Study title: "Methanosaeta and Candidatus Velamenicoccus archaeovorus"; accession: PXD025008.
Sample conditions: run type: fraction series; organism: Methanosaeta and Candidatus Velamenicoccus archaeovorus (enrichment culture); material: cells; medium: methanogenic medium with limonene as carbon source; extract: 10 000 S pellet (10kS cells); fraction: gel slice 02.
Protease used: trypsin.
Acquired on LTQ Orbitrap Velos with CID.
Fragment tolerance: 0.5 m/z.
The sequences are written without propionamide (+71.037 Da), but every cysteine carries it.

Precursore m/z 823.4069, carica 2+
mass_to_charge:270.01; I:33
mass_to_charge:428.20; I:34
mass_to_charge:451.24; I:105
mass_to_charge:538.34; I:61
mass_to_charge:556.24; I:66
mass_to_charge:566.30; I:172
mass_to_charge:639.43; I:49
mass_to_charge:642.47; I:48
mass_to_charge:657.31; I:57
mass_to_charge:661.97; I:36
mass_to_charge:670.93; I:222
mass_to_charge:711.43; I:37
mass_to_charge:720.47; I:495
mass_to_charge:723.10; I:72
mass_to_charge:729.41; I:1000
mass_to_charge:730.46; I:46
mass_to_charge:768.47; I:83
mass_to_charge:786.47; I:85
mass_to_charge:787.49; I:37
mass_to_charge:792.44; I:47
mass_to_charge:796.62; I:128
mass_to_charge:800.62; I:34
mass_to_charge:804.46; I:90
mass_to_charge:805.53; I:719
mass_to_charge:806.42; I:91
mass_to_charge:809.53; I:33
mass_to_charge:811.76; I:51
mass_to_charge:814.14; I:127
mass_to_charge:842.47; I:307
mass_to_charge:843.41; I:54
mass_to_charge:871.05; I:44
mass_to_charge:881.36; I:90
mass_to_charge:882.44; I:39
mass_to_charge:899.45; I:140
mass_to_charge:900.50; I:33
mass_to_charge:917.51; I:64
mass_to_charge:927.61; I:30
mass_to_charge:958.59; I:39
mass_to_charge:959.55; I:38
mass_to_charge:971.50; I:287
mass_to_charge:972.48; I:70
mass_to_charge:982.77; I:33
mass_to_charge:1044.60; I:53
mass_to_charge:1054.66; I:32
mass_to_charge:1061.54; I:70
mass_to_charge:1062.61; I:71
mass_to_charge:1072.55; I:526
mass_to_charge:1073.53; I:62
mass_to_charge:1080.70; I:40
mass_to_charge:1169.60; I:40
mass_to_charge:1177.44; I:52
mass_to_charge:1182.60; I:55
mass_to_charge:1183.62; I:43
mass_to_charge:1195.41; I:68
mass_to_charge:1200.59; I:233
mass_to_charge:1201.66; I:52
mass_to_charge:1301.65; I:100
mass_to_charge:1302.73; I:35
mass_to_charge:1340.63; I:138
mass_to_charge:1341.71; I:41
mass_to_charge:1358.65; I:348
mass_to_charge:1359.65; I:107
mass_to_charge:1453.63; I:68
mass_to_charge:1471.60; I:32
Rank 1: STVGTQTEIYDYLR, probability 99%
Chemical formula: C72H112N18O26
Cleavages seen: 10 of 13
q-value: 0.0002
Precursor neutral mass: 1644.799 Da
Peak assignments:
729.41  y5
1072.55  y8
720.47  y12-H2O 2+
1358.65  y11
842.47  y6
971.50  y7
1200.59  y9
670.93  y11-H2O 2+
566.30  y4
899.45  b9-H2O
1340.63  b12-H2O or y11-H2O
814.14  parent-H2O 2+
1359.65  y11 isotope
451.24  y3
1301.65  y10
804.46  b8
786.47  b8-H2O
1062.61  b10-H2O
972.48  y7 isotope
1195.41  b11
1453.63  b13-H2O
556.24  b6-H2O
917.51  b9
1073.53  y8 isotope
657.31  b7-H2O
1182.60  y9-H2O
843.41  y6 isotope
1201.66  y9 isotope
730.46  y5 isotope
711.43  y5-H2O
1302.73  y10 isotope
428.20  b5-H2O
1054.66  y8-H2O
1471.60  b13